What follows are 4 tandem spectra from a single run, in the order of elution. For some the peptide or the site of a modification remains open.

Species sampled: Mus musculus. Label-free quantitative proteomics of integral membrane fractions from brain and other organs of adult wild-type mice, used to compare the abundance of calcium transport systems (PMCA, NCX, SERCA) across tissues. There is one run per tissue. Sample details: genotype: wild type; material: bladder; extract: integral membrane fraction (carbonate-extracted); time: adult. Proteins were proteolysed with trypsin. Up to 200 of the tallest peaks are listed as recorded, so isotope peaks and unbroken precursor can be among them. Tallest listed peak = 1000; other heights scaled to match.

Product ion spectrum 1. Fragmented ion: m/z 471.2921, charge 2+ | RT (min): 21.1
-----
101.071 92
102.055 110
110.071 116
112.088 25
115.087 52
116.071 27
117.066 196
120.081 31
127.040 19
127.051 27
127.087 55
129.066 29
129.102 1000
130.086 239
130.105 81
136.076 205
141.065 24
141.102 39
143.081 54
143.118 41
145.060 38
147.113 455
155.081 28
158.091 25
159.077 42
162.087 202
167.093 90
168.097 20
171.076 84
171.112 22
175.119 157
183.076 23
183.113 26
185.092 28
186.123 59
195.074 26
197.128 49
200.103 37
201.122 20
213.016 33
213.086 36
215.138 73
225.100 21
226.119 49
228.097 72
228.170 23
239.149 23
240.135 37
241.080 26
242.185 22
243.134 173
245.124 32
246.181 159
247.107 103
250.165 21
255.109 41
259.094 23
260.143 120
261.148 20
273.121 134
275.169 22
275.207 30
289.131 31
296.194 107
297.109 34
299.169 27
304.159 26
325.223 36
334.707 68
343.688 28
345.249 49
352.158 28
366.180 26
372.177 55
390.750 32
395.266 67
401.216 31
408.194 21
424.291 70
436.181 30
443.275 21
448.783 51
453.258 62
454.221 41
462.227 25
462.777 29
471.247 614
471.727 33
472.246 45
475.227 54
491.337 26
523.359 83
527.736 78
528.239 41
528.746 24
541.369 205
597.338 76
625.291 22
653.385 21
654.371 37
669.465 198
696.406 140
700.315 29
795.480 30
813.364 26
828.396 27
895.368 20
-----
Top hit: [Carbamidomethyl]-SQKPVVVK - strong
Matched intensity: 43%
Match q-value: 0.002
Protein's organism: Mus musculus
Identified fragments:
* 129.102 = y1-H2O
* 147.113 = y1
* 130.086 = y1-NH3
* 541.369 = y5
* 669.465 = y6
* 117.066 = a1
* 246.181 = y2
* 696.406 = b6
* 273.121 = b2
* 101.071 = Imm-Q
* 130.105 = y1-H2O isotope
* 597.338 = b5
* 424.291 = internal KPVV
* 395.266 = internal PVVV
* 345.249 = y3
* 255.109 = b2-H2O
* 145.060 = b1
* 325.223 = internal KPV
* 390.750 = y7-NH3 2+
* 245.124 = a2
* 401.216 = b3
* 795.480 = b7
* 462.777 = precursor-NH3 2+
* 299.169 = b5 2+
* 228.170 = y2-H2O

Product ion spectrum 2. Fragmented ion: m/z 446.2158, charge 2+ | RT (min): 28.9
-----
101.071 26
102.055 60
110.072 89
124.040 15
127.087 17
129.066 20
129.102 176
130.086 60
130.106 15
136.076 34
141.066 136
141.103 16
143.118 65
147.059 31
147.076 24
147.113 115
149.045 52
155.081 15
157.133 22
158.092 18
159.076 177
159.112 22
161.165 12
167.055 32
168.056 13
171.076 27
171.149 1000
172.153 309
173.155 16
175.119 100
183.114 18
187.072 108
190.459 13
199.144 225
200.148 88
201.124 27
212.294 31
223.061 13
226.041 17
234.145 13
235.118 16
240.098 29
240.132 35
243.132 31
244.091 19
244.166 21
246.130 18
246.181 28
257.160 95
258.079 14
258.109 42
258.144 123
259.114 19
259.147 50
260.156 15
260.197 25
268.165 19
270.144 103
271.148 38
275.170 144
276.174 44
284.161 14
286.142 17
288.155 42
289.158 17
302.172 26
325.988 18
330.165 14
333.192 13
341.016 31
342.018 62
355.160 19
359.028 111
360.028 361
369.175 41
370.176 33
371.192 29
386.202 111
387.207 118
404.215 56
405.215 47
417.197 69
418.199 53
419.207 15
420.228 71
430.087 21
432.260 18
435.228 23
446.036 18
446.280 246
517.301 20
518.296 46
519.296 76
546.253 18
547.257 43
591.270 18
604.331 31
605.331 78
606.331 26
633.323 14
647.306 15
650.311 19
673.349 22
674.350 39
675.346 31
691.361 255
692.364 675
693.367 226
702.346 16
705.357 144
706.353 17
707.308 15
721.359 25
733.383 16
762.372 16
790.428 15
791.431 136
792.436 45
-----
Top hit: GEGEVC[Propionamide]VK - very weak; else GEGEIC[Carbamidomethyl]VK - very weak
Identified fragments (first sequence):
* 159.076 = a2
* 129.102 = y1-H2O
* 705.357 = y6
* 147.113 = y1
* 187.072 = b2
* 519.296 = y4
* 420.228 = y3
* 102.055 = Imm-E
* 130.086 = y1-NH3
* 246.181 = y2
* 244.091 = b3
* 130.106 = y1-H2O isotope

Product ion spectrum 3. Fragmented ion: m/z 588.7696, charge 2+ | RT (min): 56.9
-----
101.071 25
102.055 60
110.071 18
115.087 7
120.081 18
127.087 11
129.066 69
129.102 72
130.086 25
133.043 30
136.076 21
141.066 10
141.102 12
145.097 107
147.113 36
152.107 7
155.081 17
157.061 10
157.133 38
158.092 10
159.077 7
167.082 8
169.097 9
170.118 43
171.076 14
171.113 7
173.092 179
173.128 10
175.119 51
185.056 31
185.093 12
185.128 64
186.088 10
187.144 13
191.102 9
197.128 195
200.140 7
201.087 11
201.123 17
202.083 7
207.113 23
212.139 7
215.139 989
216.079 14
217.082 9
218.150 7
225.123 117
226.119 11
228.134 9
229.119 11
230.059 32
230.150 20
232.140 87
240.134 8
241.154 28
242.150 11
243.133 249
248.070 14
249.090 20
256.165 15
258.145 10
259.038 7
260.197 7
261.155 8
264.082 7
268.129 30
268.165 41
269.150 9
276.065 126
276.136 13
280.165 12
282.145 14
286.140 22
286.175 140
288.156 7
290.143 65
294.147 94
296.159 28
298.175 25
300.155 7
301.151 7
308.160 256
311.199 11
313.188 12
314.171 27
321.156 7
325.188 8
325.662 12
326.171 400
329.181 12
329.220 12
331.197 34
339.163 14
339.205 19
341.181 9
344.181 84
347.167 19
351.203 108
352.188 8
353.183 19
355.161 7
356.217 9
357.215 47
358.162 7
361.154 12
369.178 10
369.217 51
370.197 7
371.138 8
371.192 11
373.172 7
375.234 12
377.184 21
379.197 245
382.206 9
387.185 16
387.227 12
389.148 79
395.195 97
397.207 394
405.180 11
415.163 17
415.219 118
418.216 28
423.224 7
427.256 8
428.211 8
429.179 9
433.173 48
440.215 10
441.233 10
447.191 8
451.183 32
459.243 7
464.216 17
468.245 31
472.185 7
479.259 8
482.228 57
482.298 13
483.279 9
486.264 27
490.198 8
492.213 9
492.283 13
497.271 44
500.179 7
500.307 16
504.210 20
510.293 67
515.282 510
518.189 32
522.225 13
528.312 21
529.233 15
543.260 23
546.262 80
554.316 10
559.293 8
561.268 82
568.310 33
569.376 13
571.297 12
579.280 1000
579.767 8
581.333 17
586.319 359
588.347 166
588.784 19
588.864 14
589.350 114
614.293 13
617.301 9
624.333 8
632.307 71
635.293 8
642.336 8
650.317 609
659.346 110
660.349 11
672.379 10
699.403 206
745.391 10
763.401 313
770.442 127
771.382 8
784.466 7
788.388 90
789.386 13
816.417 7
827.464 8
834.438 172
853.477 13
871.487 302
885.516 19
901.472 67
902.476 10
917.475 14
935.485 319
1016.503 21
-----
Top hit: C[Carbamidomethyl]DLEIQAN[Deamidated]GR - strong
Matched intensity: 9%
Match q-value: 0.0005
Protein's organism: Mus musculus
Identified fragments:
* 276.065 = b2
* 659.346 = y6
* 788.388 = y7
* 232.140 = y2
* 546.262 = y5
* 389.148 = b3
* 901.472 = y8
* 102.055 = Imm-E
* 175.119 = y1
* 518.189 = b4
* 133.043 = a1
* 101.071 = Imm-Q
* 1016.503 = y9
* 347.167 = y3
* 529.233 = y5-NH3
* 248.070 = a2
* 789.386 = y7 isotope
* 361.154 = a3
* 660.349 = y6 isotope
* 902.476 = y8 isotope
* 158.092 = y1-NH3
* 490.198 = a4
* 579.767 = precursor-H2O 2+
* 371.138 = b3-H2O
* 500.179 = b4-H2O

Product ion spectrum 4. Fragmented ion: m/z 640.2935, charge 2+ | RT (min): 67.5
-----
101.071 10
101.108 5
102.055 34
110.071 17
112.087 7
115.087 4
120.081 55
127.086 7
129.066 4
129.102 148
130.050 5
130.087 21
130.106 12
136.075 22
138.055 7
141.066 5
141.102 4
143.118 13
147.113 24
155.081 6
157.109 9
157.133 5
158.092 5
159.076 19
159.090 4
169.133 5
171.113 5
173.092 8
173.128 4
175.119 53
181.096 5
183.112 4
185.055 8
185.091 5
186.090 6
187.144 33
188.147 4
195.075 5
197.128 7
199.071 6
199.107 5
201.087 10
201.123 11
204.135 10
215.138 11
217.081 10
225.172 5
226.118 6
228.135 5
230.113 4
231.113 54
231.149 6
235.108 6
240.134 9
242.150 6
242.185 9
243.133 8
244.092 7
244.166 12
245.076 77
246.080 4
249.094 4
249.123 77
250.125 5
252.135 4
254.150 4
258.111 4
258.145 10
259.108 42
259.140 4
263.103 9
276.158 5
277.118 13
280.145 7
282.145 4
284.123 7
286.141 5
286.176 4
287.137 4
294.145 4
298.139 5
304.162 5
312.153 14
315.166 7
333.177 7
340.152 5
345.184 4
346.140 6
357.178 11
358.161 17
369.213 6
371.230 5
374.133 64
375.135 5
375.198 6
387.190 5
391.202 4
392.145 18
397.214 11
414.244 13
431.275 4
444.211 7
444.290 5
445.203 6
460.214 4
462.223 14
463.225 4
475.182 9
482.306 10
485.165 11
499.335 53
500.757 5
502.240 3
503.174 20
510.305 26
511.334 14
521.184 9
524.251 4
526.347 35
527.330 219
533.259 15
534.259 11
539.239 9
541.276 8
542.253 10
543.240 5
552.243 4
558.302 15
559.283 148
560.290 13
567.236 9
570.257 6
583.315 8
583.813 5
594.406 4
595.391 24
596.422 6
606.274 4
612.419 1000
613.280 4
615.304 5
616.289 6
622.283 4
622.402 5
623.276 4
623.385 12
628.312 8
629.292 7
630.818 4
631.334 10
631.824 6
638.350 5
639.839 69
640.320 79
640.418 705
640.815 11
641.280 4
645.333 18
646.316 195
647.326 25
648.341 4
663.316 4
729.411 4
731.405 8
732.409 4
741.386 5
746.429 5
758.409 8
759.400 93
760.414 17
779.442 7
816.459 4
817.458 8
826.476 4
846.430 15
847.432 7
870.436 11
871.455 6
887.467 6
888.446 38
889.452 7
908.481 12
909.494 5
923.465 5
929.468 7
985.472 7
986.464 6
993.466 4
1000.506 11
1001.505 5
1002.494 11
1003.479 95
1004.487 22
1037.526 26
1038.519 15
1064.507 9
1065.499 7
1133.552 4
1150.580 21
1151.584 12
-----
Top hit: EFDELSPSAQ[Deamidated]R - strong
Matched intensity: 23%
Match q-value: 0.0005
Protein's organism: Mus musculus
Identified fragments:
* 646.316 = y6
* 559.283 = y5
* 1003.479 = y9
* 759.400 = y7
* 249.123 = a2
* 374.133 = b3-H2O
* 120.081 = Imm-F
* 175.119 = y1
* 259.108 = b2-H2O
* 888.446 = y8
* 102.055 = a1
* 1004.487 = y9 isotope
* 503.174 = b4-H2O
* 392.145 = b3
* 358.161 = internal DEL
* 560.290 = y5 isotope
* 277.118 = b2
* 870.436 = y8-H2O
* 542.253 = y5-NH3
* 157.109 = y1-H2O
* 521.184 = b4
* 541.276 = y5-H2O
* 629.292 = y6-NH3
* 889.452 = y8 isotope
* 112.087 = Imm-R-NH3
* 280.145 = y5 2+
* 445.203 = y4-NH3
* 375.198 = y3
* 340.152 = internal DEL-H2O
* 741.386 = y7-H2O
* 158.092 = y1-NH3
* 375.135 = b3-H2O isotope
* 250.125 = a2 isotope
* 304.162 = y2
* 287.137 = y2-NH3
* 502.240 = y9 2+